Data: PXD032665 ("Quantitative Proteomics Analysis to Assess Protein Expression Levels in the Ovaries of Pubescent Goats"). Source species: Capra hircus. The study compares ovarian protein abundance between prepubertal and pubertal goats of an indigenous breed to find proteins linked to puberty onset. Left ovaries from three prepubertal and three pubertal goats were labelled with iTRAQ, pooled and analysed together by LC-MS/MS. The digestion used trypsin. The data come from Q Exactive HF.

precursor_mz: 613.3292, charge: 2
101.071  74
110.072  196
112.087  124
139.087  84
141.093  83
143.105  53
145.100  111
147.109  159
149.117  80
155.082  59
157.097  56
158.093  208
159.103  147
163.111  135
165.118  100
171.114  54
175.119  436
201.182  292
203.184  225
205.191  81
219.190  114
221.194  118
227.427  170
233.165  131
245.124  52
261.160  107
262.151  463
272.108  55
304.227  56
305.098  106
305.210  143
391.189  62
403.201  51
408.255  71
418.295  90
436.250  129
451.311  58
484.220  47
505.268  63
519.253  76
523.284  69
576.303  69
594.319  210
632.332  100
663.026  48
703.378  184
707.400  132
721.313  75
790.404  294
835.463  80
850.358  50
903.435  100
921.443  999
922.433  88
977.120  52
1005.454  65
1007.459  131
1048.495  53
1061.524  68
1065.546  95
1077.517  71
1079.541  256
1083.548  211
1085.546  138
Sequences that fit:
  (+304.21)-MSALQESR - 99%
PTMs: an iTRAQ 8-plex tag on the N-terminus; Molecular formula: C43[13C]7H88N15[15N]O17S; Monoisotopic mass: 1224.6439 Da; Precursor error: -0.1 ppm; Matched intensity: 36%; Bonds covered: 7 of 7; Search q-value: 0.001; Measured neutral mass: 1224.644 Da
Peak identities:
mz,ion
175.119,y1
262.151,y2
391.189,y3
519.253,y4
632.332,y5
703.378,y6
790.404,y7
436.250,b1
523.284,b2
594.319,b3
707.400,b4
835.463,b5
158.093,y1-NH3
245.124,y2-NH3
505.268,b2-H2O
576.303,b3-H2O
408.255,a1
101.071,imm(Q)
112.087,imm(R-NH3)
305.210,whole tag